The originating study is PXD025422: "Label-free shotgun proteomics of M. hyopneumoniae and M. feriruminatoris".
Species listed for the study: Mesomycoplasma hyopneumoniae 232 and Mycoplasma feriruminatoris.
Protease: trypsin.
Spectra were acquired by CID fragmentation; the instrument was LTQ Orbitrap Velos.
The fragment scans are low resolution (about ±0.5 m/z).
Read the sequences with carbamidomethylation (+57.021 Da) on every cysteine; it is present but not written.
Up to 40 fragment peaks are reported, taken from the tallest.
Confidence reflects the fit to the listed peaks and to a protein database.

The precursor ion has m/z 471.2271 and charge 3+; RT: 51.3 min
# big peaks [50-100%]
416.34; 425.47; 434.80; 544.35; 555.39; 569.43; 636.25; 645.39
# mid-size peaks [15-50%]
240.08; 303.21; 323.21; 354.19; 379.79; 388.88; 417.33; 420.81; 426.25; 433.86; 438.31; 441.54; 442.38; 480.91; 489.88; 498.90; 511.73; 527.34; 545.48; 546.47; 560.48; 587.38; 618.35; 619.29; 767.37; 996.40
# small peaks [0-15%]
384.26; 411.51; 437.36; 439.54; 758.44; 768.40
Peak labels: y2+ +QR at 303.21, y3+ +L at 416.34, y4+ +Q at 544.35, y5+ +T at 645.39, y5++ at 323.21, y6++ +M at 388.88, b5+ at 636.25, b6+ +M at 767.37, b6++ at 384.26, b7++ +T at 434.80, b8+ +Q at 996.40, b8++ at 498.90, b9++ +L at 555.39, y4-NH3+ at 527.34, y6-H2O+ at 758.44, y6-H2O++ at 379.79, b2-NH3+ at 240.08, b3-H2O+ at 354.19, b8-H2O++ at 489.88, y3+ iso1 at 417.33, y4+ iso1 at 545.48, b6+ iso1 at 768.40
First choice: QQDTYMTQLQR (prob. 99%)
Modifications: none
Molecular formula: C58H94N18O21S
Mass error: +2.3 ppm
Intensity explained: 61%
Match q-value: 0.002
Order not shown by the fragments: Q1-Y5, Q10-R11